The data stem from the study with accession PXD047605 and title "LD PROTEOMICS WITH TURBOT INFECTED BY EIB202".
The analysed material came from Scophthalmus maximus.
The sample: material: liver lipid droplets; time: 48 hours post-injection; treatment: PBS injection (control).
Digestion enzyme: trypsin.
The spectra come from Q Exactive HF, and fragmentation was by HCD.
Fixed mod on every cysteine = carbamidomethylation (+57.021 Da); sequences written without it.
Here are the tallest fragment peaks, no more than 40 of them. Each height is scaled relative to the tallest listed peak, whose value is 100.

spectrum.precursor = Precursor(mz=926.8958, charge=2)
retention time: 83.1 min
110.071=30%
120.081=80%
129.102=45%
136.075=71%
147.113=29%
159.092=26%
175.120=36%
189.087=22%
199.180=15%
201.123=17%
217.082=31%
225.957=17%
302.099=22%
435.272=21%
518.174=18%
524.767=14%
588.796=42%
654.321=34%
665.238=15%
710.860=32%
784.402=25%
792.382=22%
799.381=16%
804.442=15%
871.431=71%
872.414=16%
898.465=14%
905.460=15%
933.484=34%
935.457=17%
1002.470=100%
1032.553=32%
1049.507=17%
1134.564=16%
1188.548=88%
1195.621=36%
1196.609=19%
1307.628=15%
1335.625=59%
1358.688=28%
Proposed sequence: SEDGEFWMSFSDFLR
Reliability: confident
Modifications: none
Chemical formula: C84H113N19O27S
Bonds covered: 8 of 14
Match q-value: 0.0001
Fragment ions:
ion	m/z
y1	175.120
y3	435.272
y6	784.402
y7	871.431
y8	1002.470
y9	1188.548
y10	1335.625
b2	217.082
b5	518.174
b6	665.238
a2	189.087
EDG internal	302.099
imm F	120.081
imm W	159.092
Probably co-isolated: KFDFIHM[+15.9949]IQMLYYVENLTDTIK, charge 3, m/z 926.81; its peaks: y1 147.113, y7 804.442, y8 933.484, y9 1032.553, y10 1195.621, b10 1307.628, y11 1358.688